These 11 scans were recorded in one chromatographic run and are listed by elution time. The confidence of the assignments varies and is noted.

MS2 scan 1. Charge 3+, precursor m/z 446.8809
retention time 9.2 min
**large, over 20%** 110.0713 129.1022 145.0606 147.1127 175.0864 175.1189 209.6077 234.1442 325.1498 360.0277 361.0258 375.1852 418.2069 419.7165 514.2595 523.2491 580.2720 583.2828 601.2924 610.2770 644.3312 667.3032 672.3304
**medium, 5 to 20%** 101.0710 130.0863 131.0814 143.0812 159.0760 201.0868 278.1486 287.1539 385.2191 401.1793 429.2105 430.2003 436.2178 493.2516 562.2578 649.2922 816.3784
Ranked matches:
- IRDESASGSW[Oxidation]SK | fairly high, 90%
PTMs: oxidation on W10; Elemental formula: C55H87N17O22; Intensity explained: 72%; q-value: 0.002; From protein: Xylulose kinase (XYLB, Q3SYZ6)
Peak annotations: y1-H2O at 129.1022, y1-NH3 at 130.0863, int(SA-CO) at 131.0814, int(SG) at 145.0606, y1 at 147.1127, int(SA) at 159.0760, y3-H2O++ at 209.6077, y2 at 234.1442, y6-H2O++ at 325.1498, b3 at 385.2191, int(RDE) at 401.1793, y3-H2O at 418.2069, y3 at 436.2178, b4 at 514.2595, y4 at 523.2491, y5-H2O at 562.2578, y5 at 580.2720, b5-H2O at 583.2828, b5 at 601.2924, a6 at 644.3312, y6-H2O at 649.2922, y6 at 667.3032, b6 at 672.3304, b8 at 816.3784

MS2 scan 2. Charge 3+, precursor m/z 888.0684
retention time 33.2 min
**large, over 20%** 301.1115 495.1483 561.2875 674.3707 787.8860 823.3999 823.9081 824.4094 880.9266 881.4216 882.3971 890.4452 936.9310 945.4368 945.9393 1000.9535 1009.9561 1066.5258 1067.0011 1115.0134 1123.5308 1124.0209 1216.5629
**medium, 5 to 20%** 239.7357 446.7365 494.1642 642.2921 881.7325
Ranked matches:
- NN[Deamidated]GQNLEEDAGQNEQKTDLPSTEK as its M+2 isotope | low, 45%
- NNGQN[Deamidated]LEEDAGQNEQKTDLPSTEK as its M+2 isotope | very low, 35%
- N[Deamidated]NGQNLEEDAGQNEQKTDLPSTEK as its M+2 isotope | very low, 5%
- NNGQ[Deamidated]NLEEDAGQNEQKTDLPSTEK as its M+2 isotope | very low, 5%
From protein: GrpE protein homolog 1, mitochondrial (GRPEL1, Q3SZC1)
Peak annotations (first sequence): int(N[Deamidated]GQ) at 301.1115, y5 at 561.2875, b6 at 642.2921, y6 at 674.3707, y14++ at 787.8860, y15++ at 823.3999, y15++ 13C at 823.9081, y15++ 13C2 at 824.4094, y16++ at 880.9266, y16++ 13C at 881.4216, precursor-NH3+++ at 881.7325, y8 at 890.4452, y17-NH3++ at 936.9310, y17++ at 945.4368, y17++ 13C at 945.9393, y18-H2O++ at 1000.9535, y18++ at 1009.9561, y20-NH3++ at 1115.0134, y20++ at 1123.5308

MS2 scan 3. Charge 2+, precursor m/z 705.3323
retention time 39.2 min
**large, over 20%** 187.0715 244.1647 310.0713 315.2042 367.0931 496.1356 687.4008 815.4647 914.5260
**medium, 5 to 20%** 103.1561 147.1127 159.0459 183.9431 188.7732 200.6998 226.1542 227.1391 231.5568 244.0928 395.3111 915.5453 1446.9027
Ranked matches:
- C[Trioxidation]TGGEVGATSALAPK | fairly high, 85%
- something unlisted | very low, 15%
PTMs: trioxidation on C1; Elemental formula: C56H96N16O24S; Intensity explained: 80%; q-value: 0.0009
Peak annotations: y1 at 147.1127, int(GE) at 187.0715, y2-H2O at 226.1542, y2-NH3 at 227.1391, int(GGE) at 244.0928, y2 at 244.1647, b3 at 310.0713, y3 at 315.2042, b4 at 367.0931, b5 at 496.1356, y7 at 687.4008, y9 at 815.4647, y10 at 914.5260

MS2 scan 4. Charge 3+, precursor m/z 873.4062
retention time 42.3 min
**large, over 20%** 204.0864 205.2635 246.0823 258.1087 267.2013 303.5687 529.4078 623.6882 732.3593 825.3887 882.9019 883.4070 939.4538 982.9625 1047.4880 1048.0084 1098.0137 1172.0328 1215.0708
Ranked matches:
- TSSFTESLDEGTPNRENASFQATK as its M+1 isotope | fairly high, 90%
PTMs: none; Elemental formula: C109H169N31O44; Intensity explained: 60%; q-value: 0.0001; From protein: Golgin A4 (GOLGA4, A0A3Q1N365)
Peak annotations: b3-H2O at 258.1087, y13++ at 732.3593, y15++ at 825.3887, y16++ at 882.9019, y16++ 13C at 883.4070, y17++ at 939.4538, y18++ at 982.9625, y19++ at 1047.4880, y20++ at 1098.0137, y22++ at 1215.0708

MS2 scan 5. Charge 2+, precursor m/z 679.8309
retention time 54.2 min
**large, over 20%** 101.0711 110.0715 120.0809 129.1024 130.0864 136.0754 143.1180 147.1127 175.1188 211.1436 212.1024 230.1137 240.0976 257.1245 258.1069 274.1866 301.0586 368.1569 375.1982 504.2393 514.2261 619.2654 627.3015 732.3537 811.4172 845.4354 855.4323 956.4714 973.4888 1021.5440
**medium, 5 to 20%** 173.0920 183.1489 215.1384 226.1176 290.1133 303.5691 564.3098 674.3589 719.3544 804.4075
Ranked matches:
- [Formyl]-GATQQILDEAER | fairly high, 85%
- something unlisted | very low, 15%
PTMs: formylation on the N-terminus; Elemental formula: C55H91N17O23; Intensity explained: 49%; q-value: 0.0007; From protein: T-complex protein 1 subunit beta (CCT2, Q3ZBH0)
Peak annotations: imm. Q at 101.0711, int(AT) at 173.0920, y1 at 175.1188, a3 at 230.1137, b3-H2O at 240.0976, int(QQ) at 257.1245, b3 at 258.1069, b4-H2O at 368.1569, y3 at 375.1982, y4 at 504.2393, b5 at 514.2261, y5 at 619.2654, b6 at 627.3015, y6 at 732.3537, y7 at 845.4354, b8 at 855.4323, y8-NH3 at 956.4714, y8 at 973.4888

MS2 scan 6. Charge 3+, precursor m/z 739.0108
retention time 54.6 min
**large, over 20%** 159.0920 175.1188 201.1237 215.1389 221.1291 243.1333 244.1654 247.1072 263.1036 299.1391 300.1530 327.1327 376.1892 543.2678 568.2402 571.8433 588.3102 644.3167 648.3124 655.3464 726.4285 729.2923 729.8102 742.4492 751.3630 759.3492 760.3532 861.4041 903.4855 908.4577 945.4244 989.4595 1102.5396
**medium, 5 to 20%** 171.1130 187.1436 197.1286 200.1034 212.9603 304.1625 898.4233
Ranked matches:
- LDPQTLDTEQQWDTPC[Propionamide]PR as its M+1 isotope | fairly high, 90%
PTMs: propionamide on C16; Elemental formula: C94H144N26O34S; Intensity explained: 20%; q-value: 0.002; From protein: Olfactomedin-like protein 3 (OLFML3, Q0VCP3)
Peak annotations: imm. W at 159.0920, y1 at 175.1188, a2 at 201.1237, y4 at 543.2678, y5 at 644.3167, y6 at 759.3492, y6 13C at 760.3532, y7 at 945.4244

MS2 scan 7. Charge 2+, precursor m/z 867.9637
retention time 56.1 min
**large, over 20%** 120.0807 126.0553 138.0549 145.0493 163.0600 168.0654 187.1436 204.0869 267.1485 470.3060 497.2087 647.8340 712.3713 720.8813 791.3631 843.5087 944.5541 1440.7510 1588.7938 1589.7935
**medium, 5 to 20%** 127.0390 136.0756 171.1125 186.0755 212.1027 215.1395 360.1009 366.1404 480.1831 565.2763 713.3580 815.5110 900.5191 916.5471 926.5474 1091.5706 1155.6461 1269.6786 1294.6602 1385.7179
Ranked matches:
- VTLRPYLTPNNNGLY | fairly high, 90%
PTMs: none; Elemental formula: C79H123N21O23; Intensity explained: 36%; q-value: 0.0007; From protein: Aminopeptidase N (ANPEP, P79098)
Peak annotations: imm. Y at 136.0756, b4 at 470.3060, int(PNNNG) at 497.2087, b13-NH3++ at 712.3713, b13++ at 720.8813, y7 at 791.3631, a7 at 815.5110, b7 at 843.5087, b8-H2O at 926.5474, b8 at 944.5541, b10 at 1155.6461, b11 at 1269.6786, b13 at 1440.7510

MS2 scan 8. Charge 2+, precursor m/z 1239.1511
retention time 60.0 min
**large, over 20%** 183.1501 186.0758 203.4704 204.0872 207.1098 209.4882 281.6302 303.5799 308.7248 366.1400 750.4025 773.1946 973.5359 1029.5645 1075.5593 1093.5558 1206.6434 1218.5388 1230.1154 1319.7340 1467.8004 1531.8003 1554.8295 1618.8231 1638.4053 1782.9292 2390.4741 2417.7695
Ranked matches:
- IVN[Deamidated]GPITYSPDILPM[Oxidation]VGPHQGVR | low, 60%
- IVNGPITYSPDILPM[Oxidation]VGPHQGVR as its M+1 isotope | very low, 30%
The 1 Da shift has two readings: isotope or deamidation.
From protein: Dimethylglycine dehydrogenase (DMGDH, F1MDJ6)
Peak annotations (first sequence): y7 at 750.4025, y10-CH4SO at 1029.5645, y20++ at 1075.5593, y10 at 1093.5558, y11 at 1206.6434, y12 at 1319.7340, y14-CH4SO at 1467.8004, y14 at 1531.8003, y15 at 1618.8231

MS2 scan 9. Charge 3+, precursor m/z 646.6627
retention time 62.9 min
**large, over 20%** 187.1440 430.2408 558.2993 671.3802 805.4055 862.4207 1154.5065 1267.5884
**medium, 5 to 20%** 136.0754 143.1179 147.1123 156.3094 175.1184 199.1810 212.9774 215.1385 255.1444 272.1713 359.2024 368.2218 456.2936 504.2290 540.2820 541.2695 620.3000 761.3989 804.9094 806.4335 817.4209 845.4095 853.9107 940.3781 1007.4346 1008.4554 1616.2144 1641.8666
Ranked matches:
- TLDSW[Trp->Kynurenin]RDEFLIQASPR | fairly high, 85%
- something unlisted | very low, 15%
PTMs: oxidation to kynurenine on W5; Elemental formula: C85H132N24O28; Intensity explained: 82%; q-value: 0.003; From protein: Ras-related protein Rab-7a (RAB7A, Q3T0F5)
Peak annotations: y1 at 175.1184, a2 at 187.1440, b2 at 215.1385, y2-NH3 at 255.1444, y2 at 272.1713, y3 at 359.2024, y4 at 430.2408, b8++ at 504.2290, y5-H2O at 540.2820, y5-NH3 at 541.2695, y5 at 558.2993, y6 at 671.3802, y12++ at 761.3989, y13++ at 804.9094, y13++ 13C at 805.4055, y14-NH3++ at 853.9107, y14++ at 862.4207, b8 at 1007.4346, b9 at 1154.5065, b10 at 1267.5884

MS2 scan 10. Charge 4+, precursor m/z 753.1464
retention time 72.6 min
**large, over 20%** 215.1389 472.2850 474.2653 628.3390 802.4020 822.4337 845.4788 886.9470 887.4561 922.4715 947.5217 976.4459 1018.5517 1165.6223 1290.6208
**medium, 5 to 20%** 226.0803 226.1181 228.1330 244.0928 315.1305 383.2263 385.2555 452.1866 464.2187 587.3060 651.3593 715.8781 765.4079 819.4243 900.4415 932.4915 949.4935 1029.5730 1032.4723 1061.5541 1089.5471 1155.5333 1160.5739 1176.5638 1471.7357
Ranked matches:
- KTGLSLKDMDLVEVNEAFAPQYLAVEK as its M+1 isotope | fairly high, 90%
PTMs: none; Elemental formula: C135H218N32O43S; Intensity explained: 52%; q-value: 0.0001; From protein: 3-ketoacyl-CoA thiolase, mitochondrial (ACAA2, Q3T0R7)
Peak annotations: int(NE-H2O) at 226.0803, int(PQ) at 226.1181, int(NE) at 244.0928, int(NEA) at 315.1305, b4-NH3 at 383.2263, y8++ at 474.2653, b12++ at 651.3593, b13++ at 715.8781, b14++ at 765.4079, b15++ at 822.4337, b16++ at 886.9470, b16++ 13C at 887.4561, b17++ at 922.4715, y8 at 947.5217, y9 at 1018.5517, a10 at 1061.5541, b10 at 1089.5471, y10 at 1165.6223

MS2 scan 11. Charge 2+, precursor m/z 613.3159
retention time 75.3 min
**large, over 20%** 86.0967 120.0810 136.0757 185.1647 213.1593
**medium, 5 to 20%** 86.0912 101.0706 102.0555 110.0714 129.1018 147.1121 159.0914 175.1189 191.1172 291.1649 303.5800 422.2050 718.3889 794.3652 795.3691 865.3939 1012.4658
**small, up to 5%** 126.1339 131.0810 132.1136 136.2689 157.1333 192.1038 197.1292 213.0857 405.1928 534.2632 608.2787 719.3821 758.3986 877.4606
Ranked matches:
- IVFAWWMGSK as its M+1 isotope | high, 99%
PTMs: none; Elemental formula: C61H85N13O12S; Intensity explained: 70%; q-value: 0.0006
Peak annotations: imm. L/I at 86.0967, imm. F at 120.0810, y1-H2O at 129.1018, y1 at 147.1121, imm. W at 159.0914, a2 at 185.1647, b2 at 213.1593, y3 at 291.1649, int(FAW) at 405.1928, y4 at 422.2050, y5 at 608.2787, y6 at 794.3652, y6 13C at 795.3691, y7 at 865.3939, y8 at 1012.4658

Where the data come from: The sample was obtained from Bos taurus. The sample: strain: German Holstein; material: kidney cortex and medulla; medium: total mixed ration, 15% crude protein. Cleaved with trypsin. The mass spectrometer used for acquisition was Q Exactive HF.